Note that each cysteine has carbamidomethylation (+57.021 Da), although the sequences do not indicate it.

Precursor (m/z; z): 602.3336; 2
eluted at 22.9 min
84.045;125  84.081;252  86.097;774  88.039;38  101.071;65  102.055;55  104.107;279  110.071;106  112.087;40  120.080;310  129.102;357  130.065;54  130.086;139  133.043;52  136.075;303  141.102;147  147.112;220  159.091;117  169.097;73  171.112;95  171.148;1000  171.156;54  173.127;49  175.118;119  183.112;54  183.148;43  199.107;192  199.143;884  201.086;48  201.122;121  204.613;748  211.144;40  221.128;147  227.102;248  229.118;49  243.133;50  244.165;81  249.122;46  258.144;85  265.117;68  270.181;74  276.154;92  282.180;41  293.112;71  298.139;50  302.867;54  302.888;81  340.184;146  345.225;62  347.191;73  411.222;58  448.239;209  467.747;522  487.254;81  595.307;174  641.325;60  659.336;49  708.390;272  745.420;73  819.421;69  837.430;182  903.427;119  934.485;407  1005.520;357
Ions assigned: 147.112 y1 +K | 276.154 y2 +E | 347.191 y3 +A | 448.239 y4 +T | 595.307 y5 +F | 708.390 y6 +L | 837.430 y7 +E | 934.485 y8 +P | 467.747 y8++ | 1005.520 y9 +A | 199.143 b2 +VV | 270.181 b3 +A | 129.102 y1-H2O | 130.086 y1-NH3 | 258.144 y2-H2O | 819.421 y7-H2O | 171.148 a2 | 141.102 int AP-CO | 169.097 int AP | 171.112 int VA | 199.107 int PE-CO | 201.086 int AE | 221.128 int FT-CO | 227.102 int PE | 243.133 int EL | 249.122 int FT | 298.139 int APE | 340.184 int PEL | 411.222 int APEL | 487.254 int PELF | 659.336 int PELFTA | 84.045 immonium E-H2O | 84.081 immonium K-NH3 | 86.097 immonium L/I | 102.055 immonium E | 120.080 immonium F
Call: VVAPELFTAEK
Probability correct: 0.99
Mods: none
Formula: C56H90N12O17
Cleavages seen: 9 of 10
From protein: Glycogen debranching enzyme (Agl, F8VPN4)
Protein's organism: Mus musculus
Observed mass: 1202.653 Da
Specificity: one end was not made by the enzyme
Order taken from the database: none

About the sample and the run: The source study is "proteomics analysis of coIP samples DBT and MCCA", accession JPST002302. Taxon: Mus musculus. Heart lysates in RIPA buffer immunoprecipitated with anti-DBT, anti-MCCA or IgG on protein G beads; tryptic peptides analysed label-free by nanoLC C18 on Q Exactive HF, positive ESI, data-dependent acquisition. Recorded for this sample: treatment: anti-DBT antibody pull-down. enzyme=trypsin. Fragmentation technique: HCD.